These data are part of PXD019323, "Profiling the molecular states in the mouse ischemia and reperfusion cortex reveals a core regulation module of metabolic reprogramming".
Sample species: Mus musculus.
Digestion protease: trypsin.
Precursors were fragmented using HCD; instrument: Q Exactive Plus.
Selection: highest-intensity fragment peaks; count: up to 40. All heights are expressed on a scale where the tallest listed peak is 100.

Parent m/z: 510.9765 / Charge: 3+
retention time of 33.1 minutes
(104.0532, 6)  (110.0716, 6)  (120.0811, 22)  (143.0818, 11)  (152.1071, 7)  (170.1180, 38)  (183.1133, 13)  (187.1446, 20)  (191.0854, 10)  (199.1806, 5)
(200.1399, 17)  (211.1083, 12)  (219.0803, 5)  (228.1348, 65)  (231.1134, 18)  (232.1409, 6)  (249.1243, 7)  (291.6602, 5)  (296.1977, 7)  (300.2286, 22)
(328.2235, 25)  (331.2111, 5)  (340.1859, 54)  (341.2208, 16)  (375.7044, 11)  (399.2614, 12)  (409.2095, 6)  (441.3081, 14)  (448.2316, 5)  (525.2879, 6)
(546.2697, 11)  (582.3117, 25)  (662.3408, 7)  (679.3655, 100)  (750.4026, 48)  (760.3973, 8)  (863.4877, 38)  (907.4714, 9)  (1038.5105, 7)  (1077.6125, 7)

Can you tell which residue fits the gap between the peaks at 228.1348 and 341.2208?
Gap: 113.0860 | Match: leucine or isoleucine (L/I) | Residue mass: 113.0841

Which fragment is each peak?
232.1409: y2, 331.2111: y3, 525.2879: y5, 582.3117: y6, 291.6602: y6²⁺, 679.3655: y7, 340.1859: y7²⁺, 750.4026: y8, 375.7044: y8²⁺, 863.4877: y9, 1077.6125: y10, 228.1348: b2, 341.2208: b3, 662.3408: y7-NH3, 211.1083: b2-NH3, 200.1399: a2, 300.2286: internal-LK[hydroxyisobutyryl]-CO, 328.2235: internal-LK[hydroxyisobutyryl], 399.2614: internal-K[hydroxyisobutyryl]LA, 441.3081: internal-ILK[hydroxyisobutyryl], 448.2316: internal-PGGHV, 110.0716: H immonium

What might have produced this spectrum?
  LNILK[hydroxyisobutyryl]LAPGGHVGR: 0.90

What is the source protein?
Large ribosomal subunit protein uL4 (Rpl4, Q9D8E6), residues 235 to 248.

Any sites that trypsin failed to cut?
No, none.

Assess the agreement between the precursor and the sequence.
Error in ppm: +2.3 (calculated m/z 510.9753).

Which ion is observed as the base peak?
At m/z 679.3655: y7, corresponding to the last 7 residues (PGGHVGR), charge 1+.